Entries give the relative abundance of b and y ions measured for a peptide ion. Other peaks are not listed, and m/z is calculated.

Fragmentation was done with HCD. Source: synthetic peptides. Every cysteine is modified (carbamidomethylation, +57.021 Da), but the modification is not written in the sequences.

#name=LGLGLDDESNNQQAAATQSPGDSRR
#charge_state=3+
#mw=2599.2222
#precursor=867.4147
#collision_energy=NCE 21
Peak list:
[171.113, 10] (b2)
[175.119, 7] (y1)
[209.630, 8] (y3²⁺)
[284.197, 7] (b3)
[341.218, 19] (b4)
[344.180, 11] (y6²⁺)
[387.696, 9] (y7²⁺)
[451.726, 6] (y8²⁺)
[454.302, 17] (b5)
[502.249, 20] (y9²⁺)
[569.329, 10] (b6)
[608.805, 13] (y12²⁺)
[684.356, 8] (b7)
[793.885, 9] (y15²⁺)
[813.399, 6] (b8)
[850.907, 15] (y16²⁺)
[894.423, 25] (y17²⁺)
[958.944, 29] (y18²⁺)
[1014.474, 7] (b10)
[1016.457, 52] (y19²⁺)
[1073.971, 100] (y20²⁺)
[1130.513, 24] (y21²⁺)
[1159.024, 43] (y22²⁺)
[1826.852, 6] (b18)

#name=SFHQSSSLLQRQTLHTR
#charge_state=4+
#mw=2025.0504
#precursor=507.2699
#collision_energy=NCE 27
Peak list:
[175.119, 11] (y1)
[207.116, 30] (y3²⁺)
[235.108, 5] (b2)
[276.167, 7] (y2)
[372.167, 22] (b3)
[384.891, 14] (y9³⁺)
[413.226, 36] (y3)
[422.586, 9] (y10³⁺)
[451.597, 16] (y11³⁺)
[456.262, 7] (y7²⁺)
[480.607, 5] (y12³⁺)
[494.248, 12] (b9²⁺)
[500.225, 9] (b4)
[500.923, 11] (b13³⁺)
[509.618, 18] (y13³⁺)
[520.291, 70] (y8²⁺)
[552.304, 14] (y14³⁺)
[576.833, 100] (y9²⁺)
[597.991, 83] (y15³⁺)
[633.375, 30] (y10²⁺)
[674.289, 4] (b6)
[676.891, 31] (y11²⁺)
[720.408, 17] (y12²⁺)
[750.881, 12] (b13²⁺)
[761.321, 10] (b7)
[763.924, 8] (y13²⁺)
[807.423, 5] (b14²⁺)
[827.953, 5] (y14²⁺)
[874.405, 10] (b8)

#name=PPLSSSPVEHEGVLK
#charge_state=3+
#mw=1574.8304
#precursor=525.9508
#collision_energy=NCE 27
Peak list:
[147.113, 54] (y1)
[195.113, 6] (b2)
[260.197, 21] (y2)
[308.197, 8] (b3)
[341.698, 38] (y6²⁺)
[395.229, 5] (b4)
[406.219, 13] (y7²⁺)
[416.287, 16] (y4)
[482.261, 11] (b5)
[504.280, 32] (y9²⁺)
[516.261, 32] (b10²⁺)
[545.329, 30] (y5)
[547.796, 7] (y10²⁺)
[569.293, 54] (b6)
[580.783, 26] (b11²⁺)
[591.312, 13] (y11²⁺)
[609.293, 41] (b12²⁺)
[634.828, 58] (y12²⁺)
[658.828, 95] (b13²⁺)
[682.388, 52] (y6)
[691.370, 46] (y13²⁺)
[715.370, 61] (b14²⁺)
[739.896, 100] (y14²⁺)
[765.414, 27] (b8)
[811.431, 44] (y7)
[894.457, 19] (b9)
[910.499, 10] (y8)
[1007.552, 13] (y9)
[1181.616, 4] (y11)
[1268.648, 6] (y12)

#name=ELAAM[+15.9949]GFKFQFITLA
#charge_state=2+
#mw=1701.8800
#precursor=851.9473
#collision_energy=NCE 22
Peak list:
[203.139, 17] (y2)
[243.134, 3] (b2)
[304.187, 30] (y3)
[314.171, 8] (b3)
[385.208, 5] (b4)
[417.271, 7] (y4)
[532.244, 7] (b5)
[564.339, 4] (y5)
[570.281, 5] (b10²⁺)
[589.265, 2] (b6)
[643.816, 36] (b11²⁺)
[692.398, 1] (y6)
[695.365, 3] (y12²⁺)
[700.358, 35] (b12²⁺)
[736.333, 17] (b7)
[750.881, 100] (b13²⁺)
[807.423, 27] (b14²⁺)
[864.428, 4] (b8)
[967.561, 2] (y8)
[1011.497, 5] (b9)
[1139.555, 11] (b10)
[1171.651, 7] (y10)
[1286.624, 11] (b11)
[1318.686, 4] (y11)
[1389.724, 2] (y12)
[1399.708, 27] (b12)
[1500.755, 5] (b13)

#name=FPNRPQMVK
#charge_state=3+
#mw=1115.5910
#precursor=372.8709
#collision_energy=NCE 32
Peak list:
[147.113, 100] (y1)
[245.128, 7] (b2)
[246.181, 33] (y2)
[258.140, 6] (b4²⁺)
[301.670, 2] (y5²⁺)
[370.696, 3] (b6²⁺)
[377.222, 10] (y3)
[379.721, 6] (y6²⁺)
[436.742, 56] (y7²⁺)
[485.269, 78] (y8²⁺)
[505.280, 2] (y4)
[515.273, 1] (b4)
[602.333, 15] (y5)
[612.325, 3] (b5)
[740.384, 5] (b6)
[758.434, 5] (y6)
[871.424, 2] (b7)
[872.477, 16] (y7)

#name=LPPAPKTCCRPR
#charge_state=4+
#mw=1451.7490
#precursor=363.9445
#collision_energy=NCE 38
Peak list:
[175.119, 67] (y1)
[211.144, 5] (b2)
[272.172, 23] (y2)
[358.848, 18] (y8³⁺)
[374.671, 4] (y5²⁺)
[382.527, 3] (y9³⁺)
[425.195, 23] (y6²⁺)
[489.242, 37] (y7²⁺)
[537.768, 100] (y8²⁺)
[573.287, 30] (y9²⁺)
[588.303, 7] (y4)
[621.813, 14] (y10²⁺)
[849.382, 6] (y6)

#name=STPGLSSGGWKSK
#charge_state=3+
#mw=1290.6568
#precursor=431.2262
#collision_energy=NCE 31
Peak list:
[147.113, 22] (y1)
[189.087, 53] (b2)
[234.145, 30] (y2)
[274.663, 3] (y4²⁺)
[286.140, 1] (b3)
[303.174, 11] (y5²⁺)
[331.685, 10] (y6²⁺)
[362.240, 18] (y3)
[375.201, 8] (y7²⁺)
[418.717, 21] (y8²⁺)
[475.259, 14] (y9²⁺)
[503.769, 46] (y10²⁺)
[548.319, 9] (y4)
[552.296, 100] (y11²⁺)
[605.341, 11] (y5)
[662.362, 28] (y6)
[749.394, 36] (y7)
[836.426, 63] (y8)
[949.510, 15] (y9)
[1006.532, 38] (y10)

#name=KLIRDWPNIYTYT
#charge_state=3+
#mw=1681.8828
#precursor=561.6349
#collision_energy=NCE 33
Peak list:
[120.066, 100] (y1)
[242.186, 2] (b2)
[283.129, 28] (y2)
[313.703, 2] (b5²⁺)
[355.270, 1] (b3)
[384.177, 1] (y3)
[406.742, 4] (b6²⁺)
[455.269, 6] (b7²⁺)
[511.371, 1] (b4)
[512.290, 60] (b8²⁺)
[568.832, 56] (b9²⁺)
[626.398, 8] (b5)
[650.364, 14] (b10²⁺)
[700.888, 10] (b11²⁺)
[812.478, 8] (b6)
[909.531, 1] (b7)
[1023.573, 11] (b8)
[1136.657, 7] (b9)
[1299.721, 1] (b10)

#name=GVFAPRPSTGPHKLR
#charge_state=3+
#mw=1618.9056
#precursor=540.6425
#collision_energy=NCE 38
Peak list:
[157.097, 13] (b2)
[175.119, 26] (y1)
[277.182, 4] (y4²⁺)
[288.203, 5] (y2)
[304.166, 12] (b3)
[325.708, 5] (y5²⁺)
[354.219, 3] (y6²⁺)
[363.208, 1] (b7²⁺)
[375.203, 1] (b4)
[404.743, 1] (y7²⁺)
[416.298, 10] (y3)
[448.259, 1] (y8²⁺)
[496.785, 9] (y9²⁺)
[553.357, 8] (y4)
[574.836, 3] (y10²⁺)
[623.362, 61] (y11²⁺)
[628.357, 1] (b6)
[658.881, 51] (y12²⁺)
[707.431, 5] (y6)
[723.404, 4] (b14²⁺)
[732.415, 100] (y13²⁺)
[781.949, 1] (y14²⁺)
[808.479, 1] (y7)
[895.511, 1] (y8)
[913.489, 1] (b9)
[970.510, 3] (b10)
[992.564, 18] (y9)

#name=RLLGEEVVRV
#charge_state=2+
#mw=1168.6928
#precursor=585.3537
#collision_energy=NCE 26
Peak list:
[118.086, 4] (y1)
[270.192, 3] (b2)
[274.187, 4] (y2)
[373.256, 6] (y3)
[383.277, 4] (b3)
[399.229, 4] (b7²⁺)
[472.324, 37] (y4)
[526.814, 100] (b9²⁺)
[569.341, 31] (b5)
[601.367, 33] (y5)
[698.383, 45] (b6)
[787.431, 10] (y7)
[797.452, 33] (b7)
[896.520, 24] (b8)
[900.515, 13] (y8)
[1013.599, 25] (y9)

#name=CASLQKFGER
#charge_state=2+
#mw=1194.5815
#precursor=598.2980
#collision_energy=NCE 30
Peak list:
[175.119, 30] (y1)
[232.075, 51] (b2)
[304.162, 2] (y2)
[319.107, 55] (b3)
[361.183, 27] (y3)
[382.706, 2] (y6²⁺)
[432.191, 8] (b4)
[439.248, 6] (y7²⁺)
[482.764, 53] (y8²⁺)
[508.251, 52] (y4)
[518.283, 24] (y9²⁺)
[560.250, 9] (b5)
[636.346, 59] (y5)
[764.405, 65] (y6)
[835.413, 8] (b7)
[877.489, 33] (y7)
[964.521, 100] (y8)
[1021.477, 7] (b9)
[1035.558, 9] (y9)

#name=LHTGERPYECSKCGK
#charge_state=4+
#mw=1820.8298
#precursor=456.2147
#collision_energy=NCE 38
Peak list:
[147.113, 20] (y1)
[182.586, 1] (y3²⁺)
[204.134, 35] (y2)
[246.634, 2] (y4²⁺)
[251.150, 99] (b2)
[290.150, 7] (y5²⁺)
[347.685, 2] (b6²⁺)
[352.198, 4] (b3)
[364.165, 100] (y3)
[370.165, 10] (y6²⁺)
[428.866, 2] (y10³⁺)
[434.686, 1] (y7²⁺)
[471.880, 1] (y11³⁺)
[477.743, 4] (b8²⁺)
[490.887, 9] (y12³⁺)
[492.260, 20] (y4)
[516.218, 5] (y8²⁺)
[524.570, 13] (y13³⁺)
[540.242, 2] (b13³⁺)
[542.265, 2] (b9²⁺)
[559.249, 2] (b14³⁺)
[564.744, 10] (y9²⁺)
[570.256, 3] (y14³⁺)
[579.292, 26] (y5)
[622.280, 2] (b10²⁺)
[642.795, 6] (y10²⁺)
[707.316, 6] (y11²⁺)
[735.827, 32] (y12²⁺)
[739.323, 18] (y6)
[786.351, 8] (y13²⁺)
[868.365, 7] (y7)
[1031.428, 3] (y8)
[1128.481, 4] (y9)

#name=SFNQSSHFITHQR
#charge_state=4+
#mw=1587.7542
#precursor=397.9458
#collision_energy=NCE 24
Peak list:
[175.119, 11] (y1)
[220.622, 6] (y3²⁺)
[235.108, 23] (b2)
[271.146, 7] (y4²⁺)
[303.178, 16] (y2)
[313.503, 4] (y7³⁺)
[327.688, 4] (y5²⁺)
[342.514, 3] (y8³⁺)
[349.151, 1] (b3)
[371.525, 8] (y9³⁺)
[401.222, 14] (y6²⁺)
[414.211, 6] (y10³⁺)
[429.535, 5] (b11³⁺)
[440.236, 19] (y3)
[452.225, 29] (y11³⁺)
[469.751, 27] (y7²⁺)
[501.248, 8] (y12³⁺)
[513.267, 24] (y8²⁺)
[541.284, 44] (y4)
[556.783, 100] (y9²⁺)
[620.813, 20] (y10²⁺)
[654.368, 24] (y5)
[677.834, 16] (y11²⁺)
[801.437, 20] (y6)
[938.495, 2] (y7)